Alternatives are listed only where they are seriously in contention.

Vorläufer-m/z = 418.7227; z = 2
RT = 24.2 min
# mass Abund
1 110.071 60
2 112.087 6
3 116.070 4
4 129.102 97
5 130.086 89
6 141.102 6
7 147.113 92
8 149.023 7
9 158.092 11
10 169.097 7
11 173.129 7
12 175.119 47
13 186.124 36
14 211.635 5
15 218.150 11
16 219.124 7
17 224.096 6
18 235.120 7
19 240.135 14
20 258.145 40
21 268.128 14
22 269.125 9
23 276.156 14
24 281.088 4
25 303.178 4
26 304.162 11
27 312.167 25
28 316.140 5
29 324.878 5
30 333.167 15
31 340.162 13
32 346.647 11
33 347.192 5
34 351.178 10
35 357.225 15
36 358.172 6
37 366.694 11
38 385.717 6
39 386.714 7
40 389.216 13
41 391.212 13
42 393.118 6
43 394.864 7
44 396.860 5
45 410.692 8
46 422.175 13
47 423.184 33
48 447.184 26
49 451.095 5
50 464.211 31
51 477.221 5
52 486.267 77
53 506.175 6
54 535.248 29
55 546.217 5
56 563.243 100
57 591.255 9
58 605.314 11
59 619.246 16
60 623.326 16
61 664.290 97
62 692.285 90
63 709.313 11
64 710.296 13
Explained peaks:
y1 +K: 147.113
y2 +A: 218.150
y4 +GN: 389.216
y5 +P: 486.267
y6 +H: 623.326
y6^2+: 312.167
b3 +NVH: 351.178
y1-H2O: 129.102
y1-NH3: 130.086
b3-H2O: 333.167
a2: 186.124
int PGN: 269.125
int PGNA: 340.162
int VHPG: 391.212
Imm-H: 110.071
Putative IDs: {"NVHPGNAK": "confident"}
Mods: none
Molecular formula: C35H57N13O11
Monoisotopic mass: 835.4300 Da
Error: +1.0 ppm
Bonds covered: 5 of 7
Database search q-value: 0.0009
Order not shown by the fragments: N1-V2, G5-N6

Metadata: Proteolysis was carried out with trypsin. Acquisition details: instrument Orbitrap Exploris 480, fragmentation HCD.